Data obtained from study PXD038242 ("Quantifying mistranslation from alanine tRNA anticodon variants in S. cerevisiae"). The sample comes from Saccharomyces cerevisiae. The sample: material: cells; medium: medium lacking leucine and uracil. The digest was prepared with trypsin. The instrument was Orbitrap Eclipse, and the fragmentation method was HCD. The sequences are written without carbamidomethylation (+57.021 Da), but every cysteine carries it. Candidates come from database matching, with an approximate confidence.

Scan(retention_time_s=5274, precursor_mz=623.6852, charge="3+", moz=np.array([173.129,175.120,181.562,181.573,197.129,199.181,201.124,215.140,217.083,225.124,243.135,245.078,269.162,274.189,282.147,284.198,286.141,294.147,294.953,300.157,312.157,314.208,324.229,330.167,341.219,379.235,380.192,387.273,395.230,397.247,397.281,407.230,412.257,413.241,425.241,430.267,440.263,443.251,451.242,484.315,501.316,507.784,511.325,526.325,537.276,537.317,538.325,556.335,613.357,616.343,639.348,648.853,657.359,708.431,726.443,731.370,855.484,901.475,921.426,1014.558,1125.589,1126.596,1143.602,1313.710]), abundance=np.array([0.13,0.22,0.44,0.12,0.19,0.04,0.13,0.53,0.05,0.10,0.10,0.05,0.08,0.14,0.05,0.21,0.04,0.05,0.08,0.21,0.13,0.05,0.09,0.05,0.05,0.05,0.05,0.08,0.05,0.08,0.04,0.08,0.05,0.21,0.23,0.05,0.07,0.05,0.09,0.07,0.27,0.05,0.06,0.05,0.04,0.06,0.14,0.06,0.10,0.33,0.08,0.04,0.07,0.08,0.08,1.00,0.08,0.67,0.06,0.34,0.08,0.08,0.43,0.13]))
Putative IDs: {"EISLLK(ac)ELK(ac)DDNIVR": "90%"}
Modified residues: acetylation on K6 and acetylation on K9
Chemical formula: C82H141N21O28
Monoisotopic mass: 1868.0255 Da
Matched intensity: 77%
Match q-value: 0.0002
Source protein: Cyclin-dependent kinase 1 (CDC28, P00546)
Organism: Saccharomyces cerevisiae
Observed mass: 1868.034 Da
Fragment ions:
m/z 731.370: y6
m/z 901.475: y7
m/z 215.140: a2
m/z 1143.602: y9
m/z 1014.558: y8
m/z 616.343: y5
m/z 501.316: y4
m/z 425.241: b4-H2O
m/z 175.120: y1
m/z 284.198: LK(ac) internal
m/z 413.241: LK(ac)E internal
m/z 300.157: K(ac)E internal
m/z 538.325: b5-H2O
m/z 274.189: y2
m/z 173.129: IS-CO internal
m/z 201.124: IS internal
m/z 312.157: b3-H2O
m/z 1313.710: y10
m/z 243.135: b2
m/z 225.124: b2-H2O
m/z 451.242: y7^2
m/z 1126.596: y9-H2O isotope
m/z 708.431: b6-H2O
m/z 387.273: y3
m/z 1125.589: y9-H2O
m/z 726.443: b6
m/z 855.484: b7
m/z 657.359: y10^2
m/z 484.315: SLLK(ac) internal
m/z 556.335: b5
m/z 443.251: b4
m/z 395.230: LK(ac)E-H2O internal
m/z 526.325: LLK(ac)E internal
m/z 314.208: ISL internal
m/z 507.784: y8^2
m/z 282.147: K(ac)E-H2O internal
m/z 330.167: b3
m/z 286.141: K(ac)D internal
m/z 397.281: LLK(ac) internal